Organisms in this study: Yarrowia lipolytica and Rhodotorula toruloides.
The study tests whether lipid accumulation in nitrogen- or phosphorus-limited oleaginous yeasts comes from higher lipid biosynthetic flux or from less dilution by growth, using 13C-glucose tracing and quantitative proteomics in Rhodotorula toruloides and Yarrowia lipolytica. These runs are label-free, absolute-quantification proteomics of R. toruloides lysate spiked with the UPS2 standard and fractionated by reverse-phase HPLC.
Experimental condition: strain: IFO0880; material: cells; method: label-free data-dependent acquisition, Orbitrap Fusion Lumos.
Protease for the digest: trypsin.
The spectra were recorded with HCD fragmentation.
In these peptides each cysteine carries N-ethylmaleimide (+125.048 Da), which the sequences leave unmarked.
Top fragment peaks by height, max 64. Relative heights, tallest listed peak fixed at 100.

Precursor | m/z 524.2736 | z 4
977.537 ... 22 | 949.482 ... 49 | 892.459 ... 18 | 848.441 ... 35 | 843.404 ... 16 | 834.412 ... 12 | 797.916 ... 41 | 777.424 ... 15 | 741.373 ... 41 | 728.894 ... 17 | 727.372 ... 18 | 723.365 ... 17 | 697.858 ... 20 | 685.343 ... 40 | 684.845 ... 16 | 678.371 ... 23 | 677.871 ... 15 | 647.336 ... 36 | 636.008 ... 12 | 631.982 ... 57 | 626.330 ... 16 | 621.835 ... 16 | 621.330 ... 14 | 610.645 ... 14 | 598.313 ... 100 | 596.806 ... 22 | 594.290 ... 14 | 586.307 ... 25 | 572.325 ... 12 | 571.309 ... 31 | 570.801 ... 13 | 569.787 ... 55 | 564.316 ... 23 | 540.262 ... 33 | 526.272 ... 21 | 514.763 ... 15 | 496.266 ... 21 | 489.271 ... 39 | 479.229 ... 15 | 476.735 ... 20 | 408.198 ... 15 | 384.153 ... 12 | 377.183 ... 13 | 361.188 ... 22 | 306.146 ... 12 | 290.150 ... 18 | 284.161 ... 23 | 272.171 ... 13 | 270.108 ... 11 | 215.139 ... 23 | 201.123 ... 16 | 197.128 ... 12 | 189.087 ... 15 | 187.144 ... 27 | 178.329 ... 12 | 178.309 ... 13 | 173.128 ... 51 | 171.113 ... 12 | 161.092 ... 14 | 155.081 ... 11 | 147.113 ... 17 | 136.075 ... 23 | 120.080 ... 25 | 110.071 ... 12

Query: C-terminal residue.
Arginine, i.e. R.

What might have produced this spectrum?
TSLPTLSTTLSQHGFHNPR (0.99)

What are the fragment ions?
y16³⁺ at 598.313, y13²⁺ at 741.373, y14²⁺ at 797.916, y11²⁺ at 647.336, y15²⁺ at 848.441, y9²⁺ at 540.262, Imm-F at 120.080, b3-H2O at 284.161, y10²⁺ at 596.806, y12²⁺ at 697.858, y6 at 727.372, b2 at 189.087, a2 at 161.092, y2 at 272.171, Imm-H at 110.071, y17³⁺ at 636.008

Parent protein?
Putative UbiE/COQ5 family methyltransferase (AAT19DRAFT_8873, A0A2T0AIF7, Rhodotorula toruloides), residues 209 to 227; number of other genes with the same peptide: 1.

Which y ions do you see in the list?
y2, y6, y9, y10, y11, y12, y13, y14, y15, y16 and y17.